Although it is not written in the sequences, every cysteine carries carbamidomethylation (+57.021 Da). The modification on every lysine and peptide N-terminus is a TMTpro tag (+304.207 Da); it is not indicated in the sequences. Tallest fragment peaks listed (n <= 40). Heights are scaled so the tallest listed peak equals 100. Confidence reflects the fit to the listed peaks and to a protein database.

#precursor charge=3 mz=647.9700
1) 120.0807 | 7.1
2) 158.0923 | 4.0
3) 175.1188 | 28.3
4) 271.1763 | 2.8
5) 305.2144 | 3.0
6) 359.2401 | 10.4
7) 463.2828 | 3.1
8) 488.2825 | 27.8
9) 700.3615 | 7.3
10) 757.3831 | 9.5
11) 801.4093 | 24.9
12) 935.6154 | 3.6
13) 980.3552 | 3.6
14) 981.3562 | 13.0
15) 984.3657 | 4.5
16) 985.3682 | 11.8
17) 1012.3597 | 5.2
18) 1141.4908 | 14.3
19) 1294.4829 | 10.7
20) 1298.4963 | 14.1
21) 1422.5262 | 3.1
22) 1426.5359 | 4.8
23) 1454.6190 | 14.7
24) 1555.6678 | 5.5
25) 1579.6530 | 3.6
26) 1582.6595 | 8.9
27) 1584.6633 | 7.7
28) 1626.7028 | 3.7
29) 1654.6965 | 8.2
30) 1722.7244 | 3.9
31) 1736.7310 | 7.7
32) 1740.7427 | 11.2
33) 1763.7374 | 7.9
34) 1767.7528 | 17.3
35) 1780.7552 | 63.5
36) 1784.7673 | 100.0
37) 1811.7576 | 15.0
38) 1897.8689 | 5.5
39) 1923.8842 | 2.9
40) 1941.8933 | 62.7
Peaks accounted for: 175.1188 y1+; 359.2401 y3+; 488.2825 y4+; 700.3615 y6+; 801.4093 y7+; 463.2828 b2+; 1141.4908 b7+; 1454.6190 b10+; 1654.6965 b12+; 158.0923 y1-NH3+; 271.1763 y2-NH3+; 1626.7028 a12+; 1941.8933 precursor+; 120.0807 immonium F; 305.2144 tag ion
Ranking:
1) GTFCSFDTPDEAIR, carrying a sodium ion in place of a proton (+21.982 Da) at an undetermined site (90%)
Source protein: 4-aminobutyrate aminotransferase, mitochondrial (Abat, P50554) | Observed mass: 1940.888 Da

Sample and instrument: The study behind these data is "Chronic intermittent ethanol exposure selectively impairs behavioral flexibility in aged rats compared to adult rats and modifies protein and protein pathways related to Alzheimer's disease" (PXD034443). The sample derives from Rattus norvegicus. Sample details: material: hippocampus; time: aged (70 weeks old at start); tmt mix: ethanol gavage and water gavage rats; fraction: 18. Digestion protease: trypsin. The instrument used was Q Exactive HF.